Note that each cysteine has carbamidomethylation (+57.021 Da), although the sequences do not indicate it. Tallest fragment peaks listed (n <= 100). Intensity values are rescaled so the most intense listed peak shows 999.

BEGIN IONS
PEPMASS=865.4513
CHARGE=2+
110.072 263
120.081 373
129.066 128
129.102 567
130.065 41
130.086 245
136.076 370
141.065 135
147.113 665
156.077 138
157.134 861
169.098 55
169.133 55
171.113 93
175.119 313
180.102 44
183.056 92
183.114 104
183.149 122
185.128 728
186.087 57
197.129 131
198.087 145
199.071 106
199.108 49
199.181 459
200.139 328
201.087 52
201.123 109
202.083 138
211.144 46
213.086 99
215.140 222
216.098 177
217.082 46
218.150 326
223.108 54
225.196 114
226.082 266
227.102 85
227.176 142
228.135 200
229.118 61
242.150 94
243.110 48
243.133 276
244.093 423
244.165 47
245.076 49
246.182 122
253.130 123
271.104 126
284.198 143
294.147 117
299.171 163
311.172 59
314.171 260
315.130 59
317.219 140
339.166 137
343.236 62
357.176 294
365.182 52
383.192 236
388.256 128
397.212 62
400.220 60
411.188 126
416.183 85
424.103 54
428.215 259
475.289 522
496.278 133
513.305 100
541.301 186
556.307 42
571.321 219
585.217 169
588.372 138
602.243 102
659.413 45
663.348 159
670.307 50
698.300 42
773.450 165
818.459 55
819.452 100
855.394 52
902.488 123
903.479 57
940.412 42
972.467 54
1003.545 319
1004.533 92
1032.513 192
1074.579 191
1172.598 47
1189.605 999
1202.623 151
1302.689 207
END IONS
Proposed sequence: ALENLN[Deamidated]ATENAISAVAK (99%)
Formula: C73H124N20O28
Precursor error: -0.8 ppm
Bond coverage: 15 of 16
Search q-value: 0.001
Source protein: Importin-5 (LOC118262844, A0A2H1V8C6)
Peak labels: 129.102 (y1-H2O) | 130.086 (y1-NH3) | 147.113 (y1) | 157.134 (a2) | 185.128 (b2) | 200.139 (y2-H2O) | 201.123 (y2-NH3) | 218.150 (y2) | 242.150 (int AVA) | 299.171 (int NAI) | 314.171 (b3) | 315.130 (int ENA) | 317.219 (y3) | 339.166 (int LEN-H2O) | 357.176 (int LEN) | 388.256 (y4) | 400.220 (a4) | 411.188 (b4-NH3) | 428.215 (b4) | 475.289 (y5) | 513.305 (a5) | 541.301 (b5) | 588.372 (y6) | 659.413 (y7) | 773.450 (y8) | 902.488 (y9) | 1003.545 (y10) | 1074.579 (y11) | 1189.605 (y12) | 1302.689 (y13)

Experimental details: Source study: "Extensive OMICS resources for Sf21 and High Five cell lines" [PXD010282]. Species listed for the study: Spodoptera frugiperda and Trichoplusia ni. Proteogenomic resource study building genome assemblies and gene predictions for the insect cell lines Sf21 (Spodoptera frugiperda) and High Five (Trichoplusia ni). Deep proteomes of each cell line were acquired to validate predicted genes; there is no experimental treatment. Proteins were subjected to digestion with trypsin. Fragment m/z values are singly charged equivalents where a charge could be assigned, and as recorded otherwise.